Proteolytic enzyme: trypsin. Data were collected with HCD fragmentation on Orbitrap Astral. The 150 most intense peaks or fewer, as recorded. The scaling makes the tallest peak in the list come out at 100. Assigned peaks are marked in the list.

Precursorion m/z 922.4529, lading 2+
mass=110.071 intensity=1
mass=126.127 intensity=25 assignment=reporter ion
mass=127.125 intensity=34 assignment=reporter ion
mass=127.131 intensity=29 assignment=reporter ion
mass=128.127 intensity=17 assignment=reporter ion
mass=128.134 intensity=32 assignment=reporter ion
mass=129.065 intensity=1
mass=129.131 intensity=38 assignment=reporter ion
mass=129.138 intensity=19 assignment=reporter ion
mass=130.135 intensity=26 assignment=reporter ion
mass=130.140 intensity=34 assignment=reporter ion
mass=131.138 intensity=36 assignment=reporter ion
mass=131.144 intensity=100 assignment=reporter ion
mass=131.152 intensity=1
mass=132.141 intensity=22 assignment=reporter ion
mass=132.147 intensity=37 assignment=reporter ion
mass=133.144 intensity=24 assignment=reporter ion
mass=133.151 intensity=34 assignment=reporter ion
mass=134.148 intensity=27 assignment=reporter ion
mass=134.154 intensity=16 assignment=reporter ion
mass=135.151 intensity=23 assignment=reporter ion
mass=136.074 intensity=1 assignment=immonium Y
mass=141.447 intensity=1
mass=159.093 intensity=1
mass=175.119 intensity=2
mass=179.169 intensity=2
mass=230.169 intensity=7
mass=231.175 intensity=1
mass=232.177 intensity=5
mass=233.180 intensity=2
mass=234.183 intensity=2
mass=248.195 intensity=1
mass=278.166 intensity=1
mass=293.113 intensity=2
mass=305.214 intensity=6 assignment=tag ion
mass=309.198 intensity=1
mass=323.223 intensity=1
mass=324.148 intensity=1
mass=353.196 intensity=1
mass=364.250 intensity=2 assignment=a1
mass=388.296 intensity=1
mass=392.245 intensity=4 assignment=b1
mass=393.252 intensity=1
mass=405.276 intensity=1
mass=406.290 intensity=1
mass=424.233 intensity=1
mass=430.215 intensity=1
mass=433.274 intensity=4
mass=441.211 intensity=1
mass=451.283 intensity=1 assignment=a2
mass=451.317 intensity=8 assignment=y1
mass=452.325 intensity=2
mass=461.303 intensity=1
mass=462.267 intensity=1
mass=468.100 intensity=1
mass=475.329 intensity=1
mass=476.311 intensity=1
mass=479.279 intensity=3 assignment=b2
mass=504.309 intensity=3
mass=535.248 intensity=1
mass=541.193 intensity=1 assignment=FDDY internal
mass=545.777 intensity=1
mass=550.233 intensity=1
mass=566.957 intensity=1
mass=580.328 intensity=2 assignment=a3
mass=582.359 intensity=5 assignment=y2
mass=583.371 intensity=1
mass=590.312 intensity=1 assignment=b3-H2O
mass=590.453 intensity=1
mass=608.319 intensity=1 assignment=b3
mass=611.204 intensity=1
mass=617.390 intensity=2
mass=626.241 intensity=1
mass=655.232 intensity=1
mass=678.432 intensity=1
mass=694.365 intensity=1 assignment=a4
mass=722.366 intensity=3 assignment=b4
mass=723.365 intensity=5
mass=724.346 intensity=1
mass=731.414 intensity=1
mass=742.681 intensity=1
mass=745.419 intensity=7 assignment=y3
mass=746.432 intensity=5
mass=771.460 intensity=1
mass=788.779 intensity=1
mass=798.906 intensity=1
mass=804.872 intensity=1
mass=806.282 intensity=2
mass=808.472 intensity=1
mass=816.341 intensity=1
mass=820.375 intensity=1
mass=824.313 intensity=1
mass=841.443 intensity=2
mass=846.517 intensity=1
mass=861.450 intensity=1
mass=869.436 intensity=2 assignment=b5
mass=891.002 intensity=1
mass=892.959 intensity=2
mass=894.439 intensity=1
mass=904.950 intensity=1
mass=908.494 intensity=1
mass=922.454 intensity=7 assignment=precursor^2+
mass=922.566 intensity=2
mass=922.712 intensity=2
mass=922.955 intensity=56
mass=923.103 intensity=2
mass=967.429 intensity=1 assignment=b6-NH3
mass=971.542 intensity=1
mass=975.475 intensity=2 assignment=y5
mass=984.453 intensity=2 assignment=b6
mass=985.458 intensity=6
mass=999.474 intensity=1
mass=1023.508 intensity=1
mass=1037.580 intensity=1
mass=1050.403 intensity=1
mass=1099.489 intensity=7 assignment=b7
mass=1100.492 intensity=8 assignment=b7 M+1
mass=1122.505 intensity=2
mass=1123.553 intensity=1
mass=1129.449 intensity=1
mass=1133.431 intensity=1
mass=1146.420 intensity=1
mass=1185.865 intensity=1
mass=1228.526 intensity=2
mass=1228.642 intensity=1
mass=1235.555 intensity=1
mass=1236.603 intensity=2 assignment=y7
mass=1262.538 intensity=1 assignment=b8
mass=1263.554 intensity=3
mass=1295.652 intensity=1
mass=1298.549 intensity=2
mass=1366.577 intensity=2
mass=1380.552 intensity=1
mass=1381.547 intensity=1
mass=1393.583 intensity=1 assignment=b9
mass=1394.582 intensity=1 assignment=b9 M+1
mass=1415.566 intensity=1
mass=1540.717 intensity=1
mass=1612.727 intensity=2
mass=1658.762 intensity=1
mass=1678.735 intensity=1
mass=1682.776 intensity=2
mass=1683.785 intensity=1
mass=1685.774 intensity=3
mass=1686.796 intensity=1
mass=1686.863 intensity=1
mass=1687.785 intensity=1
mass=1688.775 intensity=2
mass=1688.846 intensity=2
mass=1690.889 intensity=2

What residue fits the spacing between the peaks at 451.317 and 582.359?
The separation is 131.042, consistent with methionine (M) at residue mass 131.040.

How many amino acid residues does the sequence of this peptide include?
Residues: 10.

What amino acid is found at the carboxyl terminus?
Lysine, symbol K.

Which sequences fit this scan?
1. (tmtpro)-SSENFDDYMK(tmtpro) | 0.99

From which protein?
Myelin P2 protein (PMP2, P02689), residues 13 to 22 (shared; other genes: 1).